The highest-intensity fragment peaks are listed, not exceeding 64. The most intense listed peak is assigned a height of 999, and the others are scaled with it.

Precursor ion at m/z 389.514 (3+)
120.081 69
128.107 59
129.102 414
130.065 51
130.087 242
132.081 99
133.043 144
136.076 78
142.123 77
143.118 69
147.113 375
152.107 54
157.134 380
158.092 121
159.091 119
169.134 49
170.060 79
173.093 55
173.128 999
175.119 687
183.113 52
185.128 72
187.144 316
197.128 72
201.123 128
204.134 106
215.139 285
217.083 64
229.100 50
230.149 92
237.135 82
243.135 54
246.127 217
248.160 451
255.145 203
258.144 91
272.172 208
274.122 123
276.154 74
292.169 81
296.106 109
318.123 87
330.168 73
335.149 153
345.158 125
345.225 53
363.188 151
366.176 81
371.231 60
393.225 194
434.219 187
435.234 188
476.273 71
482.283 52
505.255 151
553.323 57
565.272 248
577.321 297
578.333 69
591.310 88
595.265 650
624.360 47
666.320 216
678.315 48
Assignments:
- y1, 175.119
- y2, 335.149
- y3, 434.219
- y4, 505.255
- b2, 274.122
- b3, 345.158
- y1-NH3, 158.092
- y2-NH3, 318.123
- a1, 133.043
- a2, 246.127
Assignment: C[Carbamidomethyl]LAESTAVC[Carbamidomethyl]R 99%
Modifications: carbamidomethylation on C1 and carbamidomethylation on C9; Elemental formula: C45H79N15O17S2; Share of listed intensity explained: 19%; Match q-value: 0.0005; Source protein: Mucin-2 (Fcgbpl1, E9PVG8); Organism: Mus musculus; Measured neutral mass: 1165.520 Da; Order not shown by the fragments: C1-L2, E4-T6

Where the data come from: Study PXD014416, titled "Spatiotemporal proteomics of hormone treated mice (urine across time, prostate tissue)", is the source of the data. Species sampled: Mus musculus. Recorded for this sample: material: prostate; treatment: untreated; time: 8 weeks. Protease used: trypsin. Fragmentation by HCD; spectra measured on Q Exactive.